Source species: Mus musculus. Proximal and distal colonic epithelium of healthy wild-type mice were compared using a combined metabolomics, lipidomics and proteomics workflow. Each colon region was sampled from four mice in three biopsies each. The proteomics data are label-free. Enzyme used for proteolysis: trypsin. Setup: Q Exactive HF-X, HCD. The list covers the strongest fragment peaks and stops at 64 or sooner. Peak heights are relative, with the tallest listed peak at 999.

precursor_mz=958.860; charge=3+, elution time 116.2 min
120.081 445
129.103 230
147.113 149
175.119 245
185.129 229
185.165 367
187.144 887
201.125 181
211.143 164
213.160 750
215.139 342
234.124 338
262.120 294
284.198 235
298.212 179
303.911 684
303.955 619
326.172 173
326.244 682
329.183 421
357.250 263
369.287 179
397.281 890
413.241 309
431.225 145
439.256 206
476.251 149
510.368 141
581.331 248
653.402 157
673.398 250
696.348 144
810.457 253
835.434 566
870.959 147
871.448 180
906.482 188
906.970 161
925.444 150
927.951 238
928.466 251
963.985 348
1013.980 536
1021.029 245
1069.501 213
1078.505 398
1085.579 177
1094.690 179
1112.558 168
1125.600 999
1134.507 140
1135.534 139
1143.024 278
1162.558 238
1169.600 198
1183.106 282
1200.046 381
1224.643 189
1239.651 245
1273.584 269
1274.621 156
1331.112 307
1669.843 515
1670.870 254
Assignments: 175.119 y(1), 673.398 y(6), 810.457 y(7), 1085.579 y(9), 835.434 y(15)²⁺, 870.959 y(16)²⁺, 906.482 y(17)²⁺, 963.985 y(18)²⁺, 1125.600 y(21)²⁺, 1183.106 y(22)²⁺, 1239.651 y(23)²⁺, 213.160 b(2), 326.244 b(3), 397.281 b(4), 510.368 b(5), 185.165 a(2), 369.287 a(4), 284.198 int VLA, 298.212 int LAI, 326.172 int IDP, 413.241 int LAID, 439.256 int IDPL, 581.331 int PLLDAA, 120.081 immonium F
Best match: LVLAIDPLLDAAPVDTTAFQHGSLLQR
Confidence in the match: 99%
Could also be: -
Elemental formula: C130H212N34O39; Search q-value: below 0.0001; Protein: Pyridine nucleotide-disulfide oxidoreductase domain-containing protein 2 (Pyroxd2, Q3U4I7); Position in protein: 169-195